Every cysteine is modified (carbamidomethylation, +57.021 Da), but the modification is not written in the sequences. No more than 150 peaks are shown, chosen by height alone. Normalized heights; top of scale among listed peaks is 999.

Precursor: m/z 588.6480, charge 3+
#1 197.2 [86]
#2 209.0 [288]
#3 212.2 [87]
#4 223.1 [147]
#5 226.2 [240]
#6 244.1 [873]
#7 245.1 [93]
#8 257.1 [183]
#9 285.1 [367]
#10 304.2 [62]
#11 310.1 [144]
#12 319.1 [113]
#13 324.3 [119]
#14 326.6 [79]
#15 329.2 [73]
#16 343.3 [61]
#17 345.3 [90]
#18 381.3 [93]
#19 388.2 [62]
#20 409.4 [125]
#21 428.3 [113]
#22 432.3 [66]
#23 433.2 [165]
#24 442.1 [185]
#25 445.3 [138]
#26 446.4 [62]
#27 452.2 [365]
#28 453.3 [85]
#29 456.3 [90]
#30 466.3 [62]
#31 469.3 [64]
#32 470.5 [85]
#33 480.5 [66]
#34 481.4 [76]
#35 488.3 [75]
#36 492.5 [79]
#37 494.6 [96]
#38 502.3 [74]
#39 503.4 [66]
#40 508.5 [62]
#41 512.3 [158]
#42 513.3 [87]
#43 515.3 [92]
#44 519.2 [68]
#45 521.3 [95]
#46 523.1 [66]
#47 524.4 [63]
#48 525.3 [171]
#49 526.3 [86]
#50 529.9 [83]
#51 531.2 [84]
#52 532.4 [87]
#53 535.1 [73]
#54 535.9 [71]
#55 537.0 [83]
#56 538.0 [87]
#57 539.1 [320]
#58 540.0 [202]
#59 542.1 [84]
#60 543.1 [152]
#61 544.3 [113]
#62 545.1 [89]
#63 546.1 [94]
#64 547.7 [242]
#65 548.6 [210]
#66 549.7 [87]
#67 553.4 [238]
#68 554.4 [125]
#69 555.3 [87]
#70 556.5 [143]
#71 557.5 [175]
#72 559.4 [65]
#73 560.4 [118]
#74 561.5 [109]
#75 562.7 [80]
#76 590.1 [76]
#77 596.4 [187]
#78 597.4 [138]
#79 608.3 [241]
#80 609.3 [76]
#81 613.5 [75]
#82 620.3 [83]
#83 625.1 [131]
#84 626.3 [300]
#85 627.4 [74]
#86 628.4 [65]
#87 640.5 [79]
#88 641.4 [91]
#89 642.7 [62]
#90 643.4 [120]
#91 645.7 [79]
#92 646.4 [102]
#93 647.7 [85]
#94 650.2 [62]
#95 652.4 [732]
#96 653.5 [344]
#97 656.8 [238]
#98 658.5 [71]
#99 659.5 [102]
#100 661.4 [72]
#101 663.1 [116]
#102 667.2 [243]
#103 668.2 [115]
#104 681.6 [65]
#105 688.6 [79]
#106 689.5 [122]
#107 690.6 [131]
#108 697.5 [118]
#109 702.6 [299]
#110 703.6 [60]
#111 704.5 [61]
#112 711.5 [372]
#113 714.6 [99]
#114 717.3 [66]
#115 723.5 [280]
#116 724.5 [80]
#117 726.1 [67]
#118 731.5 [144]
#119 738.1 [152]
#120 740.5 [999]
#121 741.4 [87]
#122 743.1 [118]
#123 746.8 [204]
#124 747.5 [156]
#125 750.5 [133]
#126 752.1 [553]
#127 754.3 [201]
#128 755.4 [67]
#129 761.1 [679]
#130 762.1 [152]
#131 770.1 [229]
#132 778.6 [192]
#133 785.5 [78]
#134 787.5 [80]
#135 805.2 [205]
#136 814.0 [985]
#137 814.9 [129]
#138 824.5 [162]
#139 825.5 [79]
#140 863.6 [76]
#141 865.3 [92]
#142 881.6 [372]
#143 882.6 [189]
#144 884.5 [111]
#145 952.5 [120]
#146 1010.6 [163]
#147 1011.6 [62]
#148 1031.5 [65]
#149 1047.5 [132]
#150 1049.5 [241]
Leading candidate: HAQDSSKEGTAPVLVPK 99%
Modifications: none
Backbone bonds with an ion: 14 of 16
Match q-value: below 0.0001
Protein match: Voltage-dependent N-type calcium channel subunit alpha-1B (Cacna1b, O55017)
Location: 932-948
Observed mass: 1762.922 Da
Annotated peaks: 814.0 is y16++, 244.1 is y2, 652.4 is y6, 761.1 is b15++, 752.1 is b15-H2O++, 711.5 is b14++, 881.6 is y9, 452.2 is b4, 653.5 is y6 13C, 539.1 is b5, 626.3 is b6, 209.0 is b2, 723.5 is y7, 656.8 is y13++, 754.3 is b7, 778.6 is y15++, 882.6 is y9 13C, 1010.6 is y10, 824.5 is y8, 714.6 is y14++, 521.3 is b10++ or b5-H2O, 456.3 is y4, 453.3 is b4 13C, 724.5 is y7 13C, 825.5 is y8 13C, 613.5 is y12++, 627.4 is b6 13C, 755.4 is b7 13C, 1011.6 is y10 13C, 343.3 is y3

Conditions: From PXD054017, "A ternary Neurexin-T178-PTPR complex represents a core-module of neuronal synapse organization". Organisms in this study: Mus musculus and Rattus norvegicus. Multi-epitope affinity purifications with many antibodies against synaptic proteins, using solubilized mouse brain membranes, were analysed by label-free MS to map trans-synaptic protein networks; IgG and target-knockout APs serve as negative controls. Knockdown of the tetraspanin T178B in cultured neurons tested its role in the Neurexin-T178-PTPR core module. Sample conditions: material: brain membrane fraction; treatment: affinity purification with anti-NRX1A; method: Orbitrap Elite, CID top10. The peptides result from digestion with trypsin. The fragment scans are low resolution (about ±0.5 m/z).